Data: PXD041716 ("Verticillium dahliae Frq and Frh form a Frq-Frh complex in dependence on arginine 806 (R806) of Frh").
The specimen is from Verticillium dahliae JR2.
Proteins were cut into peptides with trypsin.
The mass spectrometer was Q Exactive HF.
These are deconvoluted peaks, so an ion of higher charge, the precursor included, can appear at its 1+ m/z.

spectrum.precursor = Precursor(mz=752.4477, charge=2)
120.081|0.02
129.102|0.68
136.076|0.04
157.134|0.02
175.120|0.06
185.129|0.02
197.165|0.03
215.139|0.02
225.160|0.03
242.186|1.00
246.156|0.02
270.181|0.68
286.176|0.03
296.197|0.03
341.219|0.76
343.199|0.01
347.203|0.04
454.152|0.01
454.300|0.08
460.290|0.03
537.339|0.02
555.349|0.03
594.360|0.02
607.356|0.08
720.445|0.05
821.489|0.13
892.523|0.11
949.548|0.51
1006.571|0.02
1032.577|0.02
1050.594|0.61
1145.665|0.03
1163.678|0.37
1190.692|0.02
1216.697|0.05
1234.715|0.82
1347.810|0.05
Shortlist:
1. (cam)-VLALTGATLFLTAR [favoured]
Measured neutral mass: 1502.881 Da
Identified fragments:
242.186: a2
1234.715: y12
341.219: b3
129.102: a1
270.181: b2
1050.594: y10
949.548: y9
1163.678: y11
821.489: y7
892.523: y8
454.300: b4
607.356: y5
175.120: y1
1347.810: y13
1216.697: y12-H2O
720.445: y6
347.203: y3
460.290: y4
1145.665: y11-H2O
286.176: int(ALT)
555.349: b5
537.339: b5-H2O
594.360: b6-H2O
246.156: y2
215.139: int(LT)
120.081: Imm-F
157.134: int(LA-CO)
185.129: int(LA)
1032.577: y10-H2O
343.199: int(ALTG)